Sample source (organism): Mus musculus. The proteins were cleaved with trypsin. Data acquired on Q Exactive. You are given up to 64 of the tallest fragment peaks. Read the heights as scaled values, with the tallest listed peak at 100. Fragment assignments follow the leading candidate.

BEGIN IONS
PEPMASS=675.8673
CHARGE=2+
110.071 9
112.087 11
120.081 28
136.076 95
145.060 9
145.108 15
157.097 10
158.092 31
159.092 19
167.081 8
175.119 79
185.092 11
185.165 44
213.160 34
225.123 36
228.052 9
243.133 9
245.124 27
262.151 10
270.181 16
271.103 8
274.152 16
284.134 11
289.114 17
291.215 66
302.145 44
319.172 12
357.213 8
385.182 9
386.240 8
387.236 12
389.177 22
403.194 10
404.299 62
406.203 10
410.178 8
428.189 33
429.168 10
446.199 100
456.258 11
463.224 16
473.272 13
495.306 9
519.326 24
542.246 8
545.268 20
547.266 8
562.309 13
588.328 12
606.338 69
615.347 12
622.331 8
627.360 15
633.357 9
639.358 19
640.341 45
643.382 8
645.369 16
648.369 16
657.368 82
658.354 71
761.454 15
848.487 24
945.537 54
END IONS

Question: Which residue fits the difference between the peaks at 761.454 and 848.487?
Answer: A gap of 87.033 fits serine (S), residue mass 87.032.

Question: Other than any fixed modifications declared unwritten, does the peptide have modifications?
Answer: Yes: acetylation on the N-terminus and an iTRAQ 4-plex tag on K10.

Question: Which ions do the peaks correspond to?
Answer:
- y(1) +K[iTRAQ4plex], 291.22
- y(2) +L, 404.30
- y(3) +D, 519.33
- y(4) +E, 648.37
- y(5) +L, 761.45
- y(6) +S, 848.49
- y(7) +P, 945.54
- y(7)++, 473.27
- b(2) +[Acetyl]-SL, 243.13
- b(2)-H2O, 225.12
- int PSLED, 542.25
- immonium Y, 136.08
- intact tag, 145.11

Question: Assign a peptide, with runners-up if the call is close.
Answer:
1. [Acetyl]-SLYPSLEDLK[iTRAQ4plex] [99%]

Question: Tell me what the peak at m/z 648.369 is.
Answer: The ion observed at m/z 648.369 is y(4). It represents the last 4 residues (EDLK), charge 1+.

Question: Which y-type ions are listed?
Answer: y1, y2, y3, y4, y5, y6 and y7.